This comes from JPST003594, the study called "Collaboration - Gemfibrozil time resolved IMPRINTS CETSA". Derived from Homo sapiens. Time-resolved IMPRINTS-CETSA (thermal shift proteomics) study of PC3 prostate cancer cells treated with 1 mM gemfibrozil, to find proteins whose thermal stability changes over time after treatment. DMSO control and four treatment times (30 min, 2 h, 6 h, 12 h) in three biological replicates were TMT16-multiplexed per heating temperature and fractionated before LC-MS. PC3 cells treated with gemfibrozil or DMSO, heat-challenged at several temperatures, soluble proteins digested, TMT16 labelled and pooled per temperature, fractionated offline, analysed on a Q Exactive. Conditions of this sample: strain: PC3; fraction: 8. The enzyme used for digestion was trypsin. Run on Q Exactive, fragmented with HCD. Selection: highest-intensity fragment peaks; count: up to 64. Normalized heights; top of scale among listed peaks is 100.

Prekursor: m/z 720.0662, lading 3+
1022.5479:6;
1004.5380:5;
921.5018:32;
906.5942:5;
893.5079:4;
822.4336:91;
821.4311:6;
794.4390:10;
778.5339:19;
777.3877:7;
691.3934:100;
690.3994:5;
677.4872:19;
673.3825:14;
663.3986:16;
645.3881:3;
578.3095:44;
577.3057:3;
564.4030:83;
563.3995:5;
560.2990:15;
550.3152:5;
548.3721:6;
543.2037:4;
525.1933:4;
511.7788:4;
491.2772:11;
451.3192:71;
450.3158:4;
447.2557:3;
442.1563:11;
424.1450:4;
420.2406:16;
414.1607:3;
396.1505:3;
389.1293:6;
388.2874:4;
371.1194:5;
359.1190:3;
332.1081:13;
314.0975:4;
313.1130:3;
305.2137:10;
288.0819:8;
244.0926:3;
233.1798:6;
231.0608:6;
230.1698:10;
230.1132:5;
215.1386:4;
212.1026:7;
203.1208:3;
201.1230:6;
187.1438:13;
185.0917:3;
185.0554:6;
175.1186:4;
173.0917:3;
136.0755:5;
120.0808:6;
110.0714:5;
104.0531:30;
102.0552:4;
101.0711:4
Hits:
  [+304.2071]-DASLMVTN[+0.9840]DGATILK[+304.2071] (prob. 90%)
Modifications: a TMTpro tag on the N-terminus, deamidation on N8 and a TMTpro tag on K15; Chemical formula: C81[13C]14H162N18[15N]4O31S; Calculated monoisotopic mass: 2157.1848 Da; Mass error: -3.7 ppm; Intensity explained: 83%; From protein: T-complex protein 1 subunit beta (CCT2, P78371); Observed mass: 2157.177 Da
Assignments:
1022.5479:6 b7;
1004.5380:5 b7-18;
921.5018:32 b6;
906.5942:5 y6;
893.5079:4 a6;
822.4336:91 b5;
821.4311:6 unknown;
794.4390:10 a5;
778.5339:19 y4;
777.3877:7 unknown;
691.3934:100 b4;
690.3994:5 unknown;
677.4872:19 y3;
673.3825:14 b4-18;
663.3986:16 a4;
645.3881:3 unknown;
578.3095:44 b3;
577.3057:3 unknown;
564.4030:83 y2;
563.3995:5 unknown;
560.2990:15 b3-18;
550.3152:5 a3;
548.3721:6 unknown;
543.2037:4 unknown;
525.1933:4 unknown;
511.7788:4 unknown;
491.2772:11 b2;
451.3192:71 y1;
450.3158:4 unknown;
447.2557:3 unknown;
442.1563:11 unknown;
424.1450:4 unknown;
420.2406:16 b1;
414.1607:3 unknown;
396.1505:3 unknown;
389.1293:6 int(TN[+0.9840]DG);
388.2874:4 unknown;
371.1194:5 unknown;
359.1190:3 int(N[+0.9840]DGA);
332.1081:13 int(TN[+0.9840]D);
314.0975:4 int(TN[+0.9840]D-18);
313.1130:3 unknown;
305.2137:10 cleaved tag;
288.0819:8 int(N[+0.9840]DG);
244.0926:3 int(DGA);
233.1798:6 unknown;
231.0608:6 int(N[+0.9840]D);
230.1698:10 unknown;
230.1132:5 int(GAT);
215.1386:4 int(TI);
212.1026:7 int(GAT-18);
203.1208:3 unknown;
201.1230:6 int(SL);
187.1438:13 int(TI-28);
185.0917:3 unknown;
185.0554:6 unknown;
175.1186:4 unknown;
173.0917:3 int(AT);
136.0755:5 unknown;
120.0808:6 unknown;
110.0714:5 unknown;
104.0531:30 immonium M;
102.0552:4 unknown;
101.0711:4 unknown